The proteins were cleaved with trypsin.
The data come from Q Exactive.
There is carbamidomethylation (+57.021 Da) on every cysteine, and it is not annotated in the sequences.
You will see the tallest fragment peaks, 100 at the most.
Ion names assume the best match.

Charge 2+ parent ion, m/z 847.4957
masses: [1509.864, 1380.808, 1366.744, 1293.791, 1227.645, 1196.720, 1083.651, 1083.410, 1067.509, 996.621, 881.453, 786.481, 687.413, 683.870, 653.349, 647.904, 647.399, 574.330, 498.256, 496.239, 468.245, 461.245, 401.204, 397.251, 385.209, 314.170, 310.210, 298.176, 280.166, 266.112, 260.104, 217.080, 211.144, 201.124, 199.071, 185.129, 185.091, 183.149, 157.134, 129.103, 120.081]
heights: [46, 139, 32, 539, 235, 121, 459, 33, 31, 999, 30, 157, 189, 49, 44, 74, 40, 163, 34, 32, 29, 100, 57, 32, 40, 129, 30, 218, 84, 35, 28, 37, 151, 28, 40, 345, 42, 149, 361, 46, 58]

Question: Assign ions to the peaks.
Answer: 461.245 -> y4 | 574.330 -> y5 +L | 687.413 -> y6 +I | 786.481 -> y7 +V | 996.621 -> y9 +PI | 1083.651 -> y10 +S | 1196.720 -> y11 +L | 1293.791 -> y12 +P | 647.399 -> y12^2 | 1380.808 -> y13 +S | 1509.864 -> y14 +E | 185.129 -> b2 +AL | 314.170 -> b3 +E | 401.204 -> b4 +S | 498.256 -> b5 +P | 157.134 -> a2 | 183.149 -> int PL-28 | 185.091 -> int SP | 199.071 -> int ES-18 | 201.124 -> int LS | 211.144 -> int PL | 217.080 -> int ES | 280.166 -> int SPL-18 | 298.176 -> int SPL | 310.210 -> int PIV | 385.209 -> int SPLS

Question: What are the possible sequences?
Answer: ALESPLSPIVILATNR
Match confidence: confident
Runners-up: none close

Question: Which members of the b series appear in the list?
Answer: b2, b3, b4 and b5.